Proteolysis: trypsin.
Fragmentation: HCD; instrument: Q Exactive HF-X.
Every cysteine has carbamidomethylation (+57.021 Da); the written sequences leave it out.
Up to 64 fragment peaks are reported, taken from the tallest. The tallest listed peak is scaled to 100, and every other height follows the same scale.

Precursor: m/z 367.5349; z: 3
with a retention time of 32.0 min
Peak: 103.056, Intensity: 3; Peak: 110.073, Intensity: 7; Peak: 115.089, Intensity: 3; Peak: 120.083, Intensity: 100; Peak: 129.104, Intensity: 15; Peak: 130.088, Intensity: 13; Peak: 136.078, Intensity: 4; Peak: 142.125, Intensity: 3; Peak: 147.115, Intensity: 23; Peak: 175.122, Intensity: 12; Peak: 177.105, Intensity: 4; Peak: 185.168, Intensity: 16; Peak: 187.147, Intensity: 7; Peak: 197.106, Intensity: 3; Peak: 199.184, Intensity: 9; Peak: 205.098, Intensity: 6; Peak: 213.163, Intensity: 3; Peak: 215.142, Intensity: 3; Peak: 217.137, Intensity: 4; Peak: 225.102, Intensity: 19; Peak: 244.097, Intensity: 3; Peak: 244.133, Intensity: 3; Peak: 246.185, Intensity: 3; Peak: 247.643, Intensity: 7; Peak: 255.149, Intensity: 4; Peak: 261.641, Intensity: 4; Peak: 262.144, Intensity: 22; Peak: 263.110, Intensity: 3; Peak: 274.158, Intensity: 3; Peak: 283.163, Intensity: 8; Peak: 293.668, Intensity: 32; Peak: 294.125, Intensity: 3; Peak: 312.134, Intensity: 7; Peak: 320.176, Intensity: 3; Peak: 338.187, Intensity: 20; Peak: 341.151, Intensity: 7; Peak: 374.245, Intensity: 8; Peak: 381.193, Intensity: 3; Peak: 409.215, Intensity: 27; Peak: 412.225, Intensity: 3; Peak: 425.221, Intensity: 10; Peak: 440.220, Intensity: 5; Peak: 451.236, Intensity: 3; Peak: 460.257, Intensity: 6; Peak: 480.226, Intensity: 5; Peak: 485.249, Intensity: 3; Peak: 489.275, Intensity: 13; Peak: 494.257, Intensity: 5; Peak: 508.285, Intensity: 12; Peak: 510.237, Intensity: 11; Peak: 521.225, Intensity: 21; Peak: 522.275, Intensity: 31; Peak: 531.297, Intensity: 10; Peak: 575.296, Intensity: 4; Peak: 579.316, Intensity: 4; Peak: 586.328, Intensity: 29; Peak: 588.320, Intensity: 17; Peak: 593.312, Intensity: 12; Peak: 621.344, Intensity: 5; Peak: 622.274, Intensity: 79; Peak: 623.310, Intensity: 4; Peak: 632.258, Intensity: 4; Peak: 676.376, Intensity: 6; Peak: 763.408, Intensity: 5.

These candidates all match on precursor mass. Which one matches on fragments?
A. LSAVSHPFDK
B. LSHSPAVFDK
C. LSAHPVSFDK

Final answer: B, LSHSPAVFDK. A count of matched b and y ions gives 4 for A, 12 for B and 4 for C.

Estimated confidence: high
Peak assignments: 120.083 -> immonium F | 522.275 -> b5 | 409.215 -> y3 | 147.115 -> y1 | 262.144 -> y2 | 338.187 -> b3 | 225.102 -> int. SH | 129.104 -> y1-H2O | 130.088 -> y1-NH3 | 593.312 -> b6 | 508.285 -> y4 | 425.221 -> b4 | 312.134 -> int. SHS | 110.073 -> immonium H | 676.376 -> y6 | 763.408 -> y7 | 494.257 -> y9++ | 261.641 -> b5++ | 320.176 -> b3-H2O | 294.125 -> int. SHS-H2O | 485.249 -> y9-H2O++ | 244.133 -> y2-H2O | 197.106 -> int. SH-CO